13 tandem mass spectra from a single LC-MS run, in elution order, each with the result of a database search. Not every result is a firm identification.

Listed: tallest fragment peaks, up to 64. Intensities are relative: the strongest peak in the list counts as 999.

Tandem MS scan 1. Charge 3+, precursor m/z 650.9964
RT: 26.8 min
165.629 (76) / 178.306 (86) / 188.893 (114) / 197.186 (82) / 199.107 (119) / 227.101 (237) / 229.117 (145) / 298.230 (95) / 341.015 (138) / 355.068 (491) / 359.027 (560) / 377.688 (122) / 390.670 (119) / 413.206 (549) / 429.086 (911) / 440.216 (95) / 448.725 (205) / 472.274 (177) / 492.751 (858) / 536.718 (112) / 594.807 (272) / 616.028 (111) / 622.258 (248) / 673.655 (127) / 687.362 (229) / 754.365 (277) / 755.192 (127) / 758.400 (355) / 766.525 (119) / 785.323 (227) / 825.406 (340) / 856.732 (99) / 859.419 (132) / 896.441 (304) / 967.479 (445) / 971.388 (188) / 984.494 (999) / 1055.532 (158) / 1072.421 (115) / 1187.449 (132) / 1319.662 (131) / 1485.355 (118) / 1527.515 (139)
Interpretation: AEKGEPAAAAAPEAGASPVEK
P(correct): 90%
Other possibilities: nothing close
Chemical formula: C83H135N23O31
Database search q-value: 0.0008
Labelled peaks:
199.107: internal-EP-28
227.101: internal-EP
229.117: internal-VE
377.688: b8^2+
413.206: b9^2+
440.216: b10-17^2+
448.725: b10^2+
472.274: y4
492.751: y10^2+
687.362: y7
754.365: b8
758.400: y8
825.406: b9
896.441: b10
967.479: b11
984.494: y10
1055.532: y11

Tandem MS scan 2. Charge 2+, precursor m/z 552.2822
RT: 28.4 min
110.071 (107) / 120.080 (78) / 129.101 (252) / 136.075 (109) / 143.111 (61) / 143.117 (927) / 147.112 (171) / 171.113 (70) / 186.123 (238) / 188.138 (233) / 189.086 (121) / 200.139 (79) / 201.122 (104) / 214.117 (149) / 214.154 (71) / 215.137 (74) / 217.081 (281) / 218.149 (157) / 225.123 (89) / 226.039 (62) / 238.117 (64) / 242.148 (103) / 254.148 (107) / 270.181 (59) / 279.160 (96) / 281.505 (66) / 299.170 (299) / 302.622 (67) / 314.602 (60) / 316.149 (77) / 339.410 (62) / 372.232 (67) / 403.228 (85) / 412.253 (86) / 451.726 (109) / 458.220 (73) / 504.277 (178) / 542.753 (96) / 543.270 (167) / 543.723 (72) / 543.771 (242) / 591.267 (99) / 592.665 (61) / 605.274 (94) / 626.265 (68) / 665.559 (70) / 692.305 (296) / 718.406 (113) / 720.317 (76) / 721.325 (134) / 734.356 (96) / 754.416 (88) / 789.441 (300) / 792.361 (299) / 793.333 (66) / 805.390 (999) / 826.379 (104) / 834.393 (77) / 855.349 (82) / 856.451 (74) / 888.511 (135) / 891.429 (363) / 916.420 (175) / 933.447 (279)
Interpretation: [+57.0215]-LQLSEEEAK
P(correct): 90%
Other possibilities: nothing close
Chemical formula: C46H78N12O19
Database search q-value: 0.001
Labelled peaks:
129.101: y1-18
143.117: a1
147.112: y1
171.113: b1
189.086: internal-SE-28
200.139: y2-18
201.122: y2-17
214.154: internal-QL-28
217.081: internal-SE
218.149: y2
242.148: internal-QL
299.170: b2
412.253: b3
458.220: y4-18
543.270: parent-18^2+
543.771: parent-17^2+
605.274: y5
692.305: y6
805.390: y7
916.420: y8-17
933.447: y8

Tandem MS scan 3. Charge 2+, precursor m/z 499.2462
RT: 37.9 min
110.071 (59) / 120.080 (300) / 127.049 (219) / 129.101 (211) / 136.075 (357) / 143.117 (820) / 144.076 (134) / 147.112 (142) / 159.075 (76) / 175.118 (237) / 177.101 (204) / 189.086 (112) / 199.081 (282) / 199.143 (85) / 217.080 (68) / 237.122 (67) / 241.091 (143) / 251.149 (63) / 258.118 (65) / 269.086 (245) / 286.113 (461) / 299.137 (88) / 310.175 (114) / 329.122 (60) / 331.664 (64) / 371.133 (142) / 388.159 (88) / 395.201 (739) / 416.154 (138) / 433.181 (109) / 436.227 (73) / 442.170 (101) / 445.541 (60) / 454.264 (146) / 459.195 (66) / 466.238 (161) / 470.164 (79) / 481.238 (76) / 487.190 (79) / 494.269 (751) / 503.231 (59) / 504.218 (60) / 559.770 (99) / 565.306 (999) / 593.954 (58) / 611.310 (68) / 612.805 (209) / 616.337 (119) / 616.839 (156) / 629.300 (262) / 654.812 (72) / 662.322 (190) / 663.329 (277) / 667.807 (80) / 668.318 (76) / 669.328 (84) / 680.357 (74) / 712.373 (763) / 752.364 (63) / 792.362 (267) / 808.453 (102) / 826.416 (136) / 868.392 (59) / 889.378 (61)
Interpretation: [+57.0215]-NNFAVGYR
P(correct): 70%
Other possibilities: something unlisted (30%)
Labelled peaks:
120.080: immonium F
136.075: immonium Y
144.076: a1
175.118: y1
258.118: a2
269.086: b2-17
286.113: b2
395.201: y3
416.154: b3-17
433.181: b3
487.190: b4-17
494.269: y4
504.218: b4
565.306: y5
712.373: y6
826.416: y7

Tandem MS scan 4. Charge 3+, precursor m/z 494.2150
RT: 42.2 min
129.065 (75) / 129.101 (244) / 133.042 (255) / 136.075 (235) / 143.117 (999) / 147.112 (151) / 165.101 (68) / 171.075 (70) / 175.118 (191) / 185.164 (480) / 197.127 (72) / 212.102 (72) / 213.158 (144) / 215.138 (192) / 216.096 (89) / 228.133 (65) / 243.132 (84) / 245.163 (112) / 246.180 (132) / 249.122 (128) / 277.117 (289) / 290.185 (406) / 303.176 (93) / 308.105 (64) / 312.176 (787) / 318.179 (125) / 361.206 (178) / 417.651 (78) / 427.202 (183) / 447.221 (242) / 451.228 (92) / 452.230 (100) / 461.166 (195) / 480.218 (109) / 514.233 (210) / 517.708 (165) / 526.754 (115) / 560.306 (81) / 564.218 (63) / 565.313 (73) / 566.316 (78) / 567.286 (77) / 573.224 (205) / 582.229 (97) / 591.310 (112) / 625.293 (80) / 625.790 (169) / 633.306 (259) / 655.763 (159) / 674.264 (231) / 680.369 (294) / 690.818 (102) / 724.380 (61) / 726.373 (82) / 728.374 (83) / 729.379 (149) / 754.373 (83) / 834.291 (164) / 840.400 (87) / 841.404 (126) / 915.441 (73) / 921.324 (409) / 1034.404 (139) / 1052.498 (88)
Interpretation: [+57.0215]-IFEISC[+57.0215]C[+57.0215]SDHR
P(correct): 85%
Other possibilities: something unlisted (15%)
Chemical formula: C60H93N19O21S2
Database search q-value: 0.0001
Labelled peaks:
133.042: immonium C(cam)
143.117: a1
175.118: y1
215.138: internal-EI-28
243.132: internal-EI
249.122: internal-FE-28
277.117: internal-FE
290.185: a2
312.176: y2
318.179: b2
417.651: y6^2+
427.202: y3
447.221: b3
461.166: y7^2+
514.233: y4
517.708: y8^2+
560.306: b4
573.224: y9-18^2+
582.229: y9^2+
655.763: y10^2+
674.264: y5
834.291: y6
921.324: y7
1034.404: y8

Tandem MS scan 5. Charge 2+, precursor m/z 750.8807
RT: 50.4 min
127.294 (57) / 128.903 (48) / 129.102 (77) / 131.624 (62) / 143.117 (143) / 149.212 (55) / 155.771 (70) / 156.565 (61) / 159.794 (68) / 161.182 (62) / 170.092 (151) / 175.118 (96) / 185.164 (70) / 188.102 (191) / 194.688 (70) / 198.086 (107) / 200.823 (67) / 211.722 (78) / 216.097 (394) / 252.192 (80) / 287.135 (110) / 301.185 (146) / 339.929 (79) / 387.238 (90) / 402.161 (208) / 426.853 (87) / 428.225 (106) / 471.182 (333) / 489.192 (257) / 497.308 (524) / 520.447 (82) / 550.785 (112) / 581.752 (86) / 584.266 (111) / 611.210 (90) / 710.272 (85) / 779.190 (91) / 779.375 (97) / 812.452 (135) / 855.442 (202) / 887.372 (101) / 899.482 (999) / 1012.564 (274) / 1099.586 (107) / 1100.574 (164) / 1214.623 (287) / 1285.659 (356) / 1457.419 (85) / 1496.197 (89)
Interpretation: [+57.0215]-SAADSISESVPVGPK
P(correct): 60%
Other possibilities: something unlisted (40%)
Labelled peaks:
129.102: y1-18
188.102: a2
198.086: b2-18
216.097: b2
287.135: b3
301.185: y3
402.161: b4
471.182: b5-18
489.192: b5
497.308: y5
584.266: b6-18
812.452: y8
887.372: b9-18
899.482: y9
1012.564: y10
1214.623: y12
1285.659: y13

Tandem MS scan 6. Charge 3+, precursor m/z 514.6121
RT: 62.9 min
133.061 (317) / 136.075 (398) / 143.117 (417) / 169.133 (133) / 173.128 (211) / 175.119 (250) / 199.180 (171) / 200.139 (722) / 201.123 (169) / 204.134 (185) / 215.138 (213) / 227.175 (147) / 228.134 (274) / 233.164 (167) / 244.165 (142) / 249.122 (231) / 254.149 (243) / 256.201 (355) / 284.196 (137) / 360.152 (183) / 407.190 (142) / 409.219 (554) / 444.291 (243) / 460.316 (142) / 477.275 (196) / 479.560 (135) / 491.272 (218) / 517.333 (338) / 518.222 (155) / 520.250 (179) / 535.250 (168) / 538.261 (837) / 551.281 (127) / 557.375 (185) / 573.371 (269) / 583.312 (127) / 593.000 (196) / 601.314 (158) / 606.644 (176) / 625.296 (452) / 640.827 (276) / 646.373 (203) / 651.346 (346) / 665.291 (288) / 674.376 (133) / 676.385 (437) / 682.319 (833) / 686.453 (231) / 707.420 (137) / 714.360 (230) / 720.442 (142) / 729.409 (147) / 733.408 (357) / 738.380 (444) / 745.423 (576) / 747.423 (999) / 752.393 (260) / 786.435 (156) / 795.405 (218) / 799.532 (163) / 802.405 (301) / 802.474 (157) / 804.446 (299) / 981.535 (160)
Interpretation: [+57.0215]-KYDAFLASESLIK
P(correct): 15%
Other possibilities: KYDAFLASESLIK[+57.0215] (10%); K[+57.0215]YDAFLASESLIK (5%); something unlisted (70%)
Labelled peaks, assuming the first:
136.075: immonium Y
460.316: y4
518.222: b4-17
535.250: b4
665.291: b5-17
676.385: y6
682.319: b5
729.409: y7-18
747.423: y7
795.405: b6

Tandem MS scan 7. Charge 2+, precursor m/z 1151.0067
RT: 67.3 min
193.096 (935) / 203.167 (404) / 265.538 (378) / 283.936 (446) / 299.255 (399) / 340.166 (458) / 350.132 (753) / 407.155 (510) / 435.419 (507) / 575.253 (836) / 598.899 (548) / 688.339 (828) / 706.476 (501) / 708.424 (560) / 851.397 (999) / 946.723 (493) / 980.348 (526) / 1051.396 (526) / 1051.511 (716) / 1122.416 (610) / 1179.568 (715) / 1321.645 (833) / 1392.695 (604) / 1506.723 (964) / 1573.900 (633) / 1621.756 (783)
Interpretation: [+57.0215]-YEGSGEDGGAAAQSLYIANHAY
P(correct): 70%
Other possibilities: something unlisted (30%)
Labelled peaks:
193.096: a1
350.132: b2
407.155: b3
575.253: y5
688.339: y6
851.397: y7
980.348: b10
1051.396: b11
1051.511: y9
1122.416: b12
1179.568: y10
1321.645: y12
1392.695: y13
1506.723: y15
1621.756: y16

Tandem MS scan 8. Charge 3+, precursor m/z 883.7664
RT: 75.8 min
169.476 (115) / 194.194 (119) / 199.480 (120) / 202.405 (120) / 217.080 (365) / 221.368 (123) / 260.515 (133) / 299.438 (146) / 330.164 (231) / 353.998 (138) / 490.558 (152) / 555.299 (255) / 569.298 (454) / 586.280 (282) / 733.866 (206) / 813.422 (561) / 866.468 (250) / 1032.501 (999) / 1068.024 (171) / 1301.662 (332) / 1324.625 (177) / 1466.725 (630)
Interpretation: SEIANAPDGAGSLPC[+57.0215]TELPH[+57.0215]DLSLK
P(correct): 25%
Other possibilities: SEIANAPDGAGSLPC[+57.0215]TELPHD[+57.0215]LSLK (10%); something unlisted (65%)
Labelled peaks, assuming the first:
217.080: b2
330.164: b3
586.280: b6
733.866: y12^2+
866.468: y7
1032.501: y19^2+
1068.024: y20^2+
1466.725: y12

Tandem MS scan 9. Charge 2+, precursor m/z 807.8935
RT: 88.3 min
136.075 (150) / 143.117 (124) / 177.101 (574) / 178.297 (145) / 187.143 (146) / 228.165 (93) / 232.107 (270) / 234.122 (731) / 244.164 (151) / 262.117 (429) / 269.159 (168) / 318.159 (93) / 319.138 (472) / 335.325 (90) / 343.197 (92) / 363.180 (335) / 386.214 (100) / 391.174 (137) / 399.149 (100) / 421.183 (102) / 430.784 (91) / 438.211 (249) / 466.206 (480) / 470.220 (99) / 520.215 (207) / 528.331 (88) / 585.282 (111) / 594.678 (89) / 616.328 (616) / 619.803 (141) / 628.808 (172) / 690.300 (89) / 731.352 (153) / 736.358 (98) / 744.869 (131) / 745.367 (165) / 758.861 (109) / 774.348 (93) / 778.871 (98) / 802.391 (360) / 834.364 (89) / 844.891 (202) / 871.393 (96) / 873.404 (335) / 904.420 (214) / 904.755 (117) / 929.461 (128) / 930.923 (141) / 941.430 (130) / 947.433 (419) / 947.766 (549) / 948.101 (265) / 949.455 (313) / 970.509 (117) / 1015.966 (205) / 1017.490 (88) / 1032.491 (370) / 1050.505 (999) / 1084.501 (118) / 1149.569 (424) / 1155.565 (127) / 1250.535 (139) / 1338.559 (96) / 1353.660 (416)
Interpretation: [+57.0215]-GFGFVTFADPASVDK
P(correct): 70%
Other possibilities: something unlisted (30%)
Labelled peaks:
234.122: a2
262.117: b2
319.138: b3
343.197: y3-18
438.211: a4
466.206: b4
470.220: internal-PASVD
616.328: y6
731.352: y7
802.391: y8
949.455: y9
1032.491: y10-18
1050.505: y10
1149.569: y11

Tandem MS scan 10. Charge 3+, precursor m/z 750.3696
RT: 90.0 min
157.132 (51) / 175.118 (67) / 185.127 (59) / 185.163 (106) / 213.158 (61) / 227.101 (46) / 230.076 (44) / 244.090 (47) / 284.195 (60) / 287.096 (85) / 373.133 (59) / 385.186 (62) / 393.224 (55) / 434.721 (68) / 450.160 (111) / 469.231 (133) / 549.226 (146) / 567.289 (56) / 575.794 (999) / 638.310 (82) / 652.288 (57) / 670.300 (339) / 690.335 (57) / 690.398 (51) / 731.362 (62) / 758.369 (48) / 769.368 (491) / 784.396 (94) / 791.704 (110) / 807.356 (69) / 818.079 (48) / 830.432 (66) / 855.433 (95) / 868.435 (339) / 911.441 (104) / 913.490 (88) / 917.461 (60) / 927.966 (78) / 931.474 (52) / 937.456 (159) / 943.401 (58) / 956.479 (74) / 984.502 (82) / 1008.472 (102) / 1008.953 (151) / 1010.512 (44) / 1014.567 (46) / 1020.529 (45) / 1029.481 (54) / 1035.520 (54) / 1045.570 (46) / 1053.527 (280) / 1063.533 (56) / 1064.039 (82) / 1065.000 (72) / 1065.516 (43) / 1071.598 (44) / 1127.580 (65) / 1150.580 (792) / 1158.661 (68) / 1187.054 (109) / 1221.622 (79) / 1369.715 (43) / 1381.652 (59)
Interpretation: [+57.0215]-VPADTEVVC[+57.0215]APPTAYIDFAR
P(correct): 65%
Other possibilities: something unlisted (35%)
Labelled peaks:
175.118: y1
393.224: y3
575.794: y10^2+
652.288: b6-18
670.300: b6
769.368: b7
784.396: y6
855.433: y7
868.435: b8
956.479: y8
1035.520: y9-18
1053.527: y9
1150.580: y10
1221.622: y11
1381.652: y12

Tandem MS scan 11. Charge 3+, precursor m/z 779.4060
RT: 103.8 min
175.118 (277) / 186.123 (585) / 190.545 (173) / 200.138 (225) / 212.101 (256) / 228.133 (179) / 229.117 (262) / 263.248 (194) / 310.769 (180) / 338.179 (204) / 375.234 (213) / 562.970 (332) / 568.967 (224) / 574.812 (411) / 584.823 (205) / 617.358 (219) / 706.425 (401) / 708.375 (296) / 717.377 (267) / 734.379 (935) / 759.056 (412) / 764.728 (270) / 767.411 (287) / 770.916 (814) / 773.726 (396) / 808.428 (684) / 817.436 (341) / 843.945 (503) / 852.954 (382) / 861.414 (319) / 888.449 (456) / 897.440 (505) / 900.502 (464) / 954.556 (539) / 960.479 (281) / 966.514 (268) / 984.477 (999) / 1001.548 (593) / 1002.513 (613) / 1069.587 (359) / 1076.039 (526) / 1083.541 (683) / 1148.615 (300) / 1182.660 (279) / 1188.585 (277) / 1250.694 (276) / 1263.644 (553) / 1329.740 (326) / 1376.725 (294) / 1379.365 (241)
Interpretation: K[+57.0215]FDLGQDVIDFTGHALALYR
P(correct): 45%
Other possibilities: [+57.0215]-KFDLGQDVIDFTGHALALYR (45%)
Labelled peaks, assuming the first:
175.118: y1
338.179: y2
574.812: y10^2+
706.425: y6
773.726: parent-17^3+
861.414: b7
888.449: y16^2+
900.502: y8
960.479: b8
1001.548: y9
1002.513: y18^2+
1076.039: y19^2+
1148.615: y10
1188.585: b10
1263.644: y11
1376.725: y12

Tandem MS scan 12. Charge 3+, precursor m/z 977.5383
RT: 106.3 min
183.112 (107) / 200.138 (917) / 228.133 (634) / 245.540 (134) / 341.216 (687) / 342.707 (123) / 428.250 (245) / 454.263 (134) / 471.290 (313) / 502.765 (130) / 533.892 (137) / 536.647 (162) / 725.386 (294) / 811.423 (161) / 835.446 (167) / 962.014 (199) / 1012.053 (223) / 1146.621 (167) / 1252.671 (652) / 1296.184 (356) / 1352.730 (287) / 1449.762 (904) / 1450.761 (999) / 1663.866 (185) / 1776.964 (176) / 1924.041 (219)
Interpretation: NLISPDLGVVFLNVPENLK[+57.0215]NPEPNIK
P(correct): 20%
Other possibilities: NLISPDLGVVFLNVPE[+57.0215]NLKNPEPNIK (15%); something unlisted (65%)
Labelled peaks, assuming the first:
200.138: a2
228.133: b2
341.216: b3
428.250: b4
454.263: y4-17
471.290: y4
725.386: y12^2+
811.423: y7
962.014: y16^2+
1449.762: y12
1450.761: y12 13C

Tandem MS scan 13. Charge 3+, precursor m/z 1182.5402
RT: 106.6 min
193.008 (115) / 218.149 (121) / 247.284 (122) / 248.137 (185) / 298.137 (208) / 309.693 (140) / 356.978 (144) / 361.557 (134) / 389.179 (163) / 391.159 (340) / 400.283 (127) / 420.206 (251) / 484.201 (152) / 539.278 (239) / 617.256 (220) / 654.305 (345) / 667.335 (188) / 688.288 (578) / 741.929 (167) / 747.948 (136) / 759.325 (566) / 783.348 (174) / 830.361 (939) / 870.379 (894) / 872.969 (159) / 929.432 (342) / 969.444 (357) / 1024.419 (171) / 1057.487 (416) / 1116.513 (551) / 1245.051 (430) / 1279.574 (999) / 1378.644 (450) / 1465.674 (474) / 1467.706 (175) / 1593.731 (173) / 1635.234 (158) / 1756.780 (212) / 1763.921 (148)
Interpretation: [+57.0215]-AFDPEAAAVQPYQDQTYQSVYFVSESFSDAK
P(correct): 65%
Other possibilities: something unlisted (35%)
Labelled peaks:
218.149: y2
248.137: a2
298.137: internal-PEA
389.179: internal-QPY
391.159: b3
420.206: y4
539.278: internal-PEAAAV
617.256: b5
654.305: y6
688.288: b6
759.325: b7
783.348: y7
830.361: b8
870.379: y8
929.432: b9
969.444: y9
1057.487: b10
1116.513: y10
1245.051: y21^2+
1279.574: y11
1378.644: y12
1465.674: y13
1593.731: y14
1756.780: y15

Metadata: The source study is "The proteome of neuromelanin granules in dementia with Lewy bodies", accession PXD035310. Sample source (organism): Homo sapiens. Exploratory study of the proteome of neuromelanin granules and the surrounding substantia nigra tissue, isolated by laser microdissection from post-mortem brains of dementia with Lewy bodies cases and healthy controls. Global label-free data-dependent proteomics was validated by targeted parallel reaction monitoring. Cleaved with trypsin. Acquisition details: instrument Orbitrap Fusion Lumos, fragmentation HCD.